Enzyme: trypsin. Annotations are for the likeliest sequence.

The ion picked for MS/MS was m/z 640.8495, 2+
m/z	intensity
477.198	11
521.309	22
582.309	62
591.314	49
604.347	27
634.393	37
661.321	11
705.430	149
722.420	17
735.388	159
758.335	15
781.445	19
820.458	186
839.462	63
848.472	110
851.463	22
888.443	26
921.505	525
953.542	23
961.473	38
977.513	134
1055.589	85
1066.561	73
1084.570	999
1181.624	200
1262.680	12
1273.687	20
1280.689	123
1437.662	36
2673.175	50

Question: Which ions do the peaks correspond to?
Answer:
477.198 int PYTD
521.309 y4
582.309 y10-H2O²⁺
591.314 y10²⁺
634.393 y5
661.321 int PYTDAI
705.430 y6
820.458 y7
921.505 y8
1066.561 y9-H2O
1084.570 y9
1181.624 y10
1280.689 parent

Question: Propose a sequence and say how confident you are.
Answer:
1. VPYTDAINIFK | almost certain, 99%

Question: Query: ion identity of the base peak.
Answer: At m/z 1084.570 the ion is y9, which denotes the last 9 residues (YTDAINIFK), charge 1+.

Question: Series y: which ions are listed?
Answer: y4, y5, y6, y7, y8, y9 and y10.

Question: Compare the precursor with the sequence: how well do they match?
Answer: m/z calculated: 640.8479. Resulting error: +2.5 ppm.

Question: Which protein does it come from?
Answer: Peptidase propeptide and ypeb domain protein (CD630_16220, Q186H8), residues 63 to 73.